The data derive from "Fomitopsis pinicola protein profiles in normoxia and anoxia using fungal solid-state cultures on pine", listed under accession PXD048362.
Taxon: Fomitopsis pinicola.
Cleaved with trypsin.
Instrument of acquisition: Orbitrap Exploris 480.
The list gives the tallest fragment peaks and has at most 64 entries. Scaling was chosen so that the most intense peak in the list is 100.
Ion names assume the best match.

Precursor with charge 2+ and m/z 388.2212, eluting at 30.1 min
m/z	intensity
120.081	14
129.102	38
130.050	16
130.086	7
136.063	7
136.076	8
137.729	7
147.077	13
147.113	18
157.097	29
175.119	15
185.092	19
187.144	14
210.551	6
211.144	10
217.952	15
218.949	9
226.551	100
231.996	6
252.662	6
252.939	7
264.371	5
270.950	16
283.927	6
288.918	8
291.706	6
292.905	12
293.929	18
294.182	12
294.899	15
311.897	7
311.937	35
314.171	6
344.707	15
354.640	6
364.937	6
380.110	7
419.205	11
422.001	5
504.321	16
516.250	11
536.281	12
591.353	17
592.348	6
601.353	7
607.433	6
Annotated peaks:
| m/z | ion |
|---|---|
| 120.081 | imm F |
| 129.102 | y1-H2O |
| 130.086 | y1-NH3 |
| 147.113 | y1 |
| 157.097 | a2 |
| 185.092 | b2 |
| 252.662 | y4^2+ |
| 294.182 | y2 |
| 344.707 | y6^2+ |
| 504.321 | y4 |
| 591.353 | y5 |
Call: SPSPLFK [fairly high]
Modifications: none; Calculated monoisotopic mass: 774.4276 Da; Order not shown by the fragments: P4-L5